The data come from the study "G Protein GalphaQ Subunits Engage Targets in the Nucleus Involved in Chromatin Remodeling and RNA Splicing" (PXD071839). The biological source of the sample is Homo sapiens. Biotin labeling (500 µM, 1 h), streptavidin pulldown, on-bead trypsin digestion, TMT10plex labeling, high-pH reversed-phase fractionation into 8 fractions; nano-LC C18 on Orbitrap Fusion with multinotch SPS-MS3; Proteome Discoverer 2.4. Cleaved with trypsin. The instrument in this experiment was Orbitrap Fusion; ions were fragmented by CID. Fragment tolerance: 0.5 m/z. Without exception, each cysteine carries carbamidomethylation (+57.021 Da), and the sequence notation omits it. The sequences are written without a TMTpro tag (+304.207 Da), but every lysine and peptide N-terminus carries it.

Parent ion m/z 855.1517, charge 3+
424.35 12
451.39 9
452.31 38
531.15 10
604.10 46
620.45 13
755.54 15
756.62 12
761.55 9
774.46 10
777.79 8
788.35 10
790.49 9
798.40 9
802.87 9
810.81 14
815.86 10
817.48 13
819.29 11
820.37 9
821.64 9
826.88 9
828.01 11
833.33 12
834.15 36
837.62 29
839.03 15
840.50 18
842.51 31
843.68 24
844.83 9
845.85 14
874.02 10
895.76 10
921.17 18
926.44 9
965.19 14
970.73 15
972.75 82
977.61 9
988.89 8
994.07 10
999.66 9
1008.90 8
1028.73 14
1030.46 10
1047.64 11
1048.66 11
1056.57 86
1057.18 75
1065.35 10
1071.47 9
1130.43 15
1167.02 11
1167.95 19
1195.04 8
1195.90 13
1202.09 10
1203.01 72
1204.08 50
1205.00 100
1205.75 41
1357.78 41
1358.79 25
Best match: FPAPGKPGNYQYTVFLR
ID confidence: 0.99
Chemical formula: C110[13C]14H185N25[15N]4O29
Matched intensity: 31%
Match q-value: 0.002
Protein match: Translocation protein SEC63 homolog (SEC63, Q9UGP8)
Organism: Homo sapiens
Precursor neutral mass: 2562.433 Da
Residues whose order the peaks leave open: P2-A3, P4-G5, P7-Y10, T13-V14, F15-R17
Peaks accounted for: a1 at 424.35, b1 at 452.31, b6++ at 604.10, b3 at 620.45, b5 at 774.46, y6 at 798.40, y12++ at 895.76, y7 at 926.44, b12++ at 965.19, y14++ at 972.75, y16++ at 1056.57, b14++ at 1065.35, y11 at 1357.78, y11 13C at 1358.79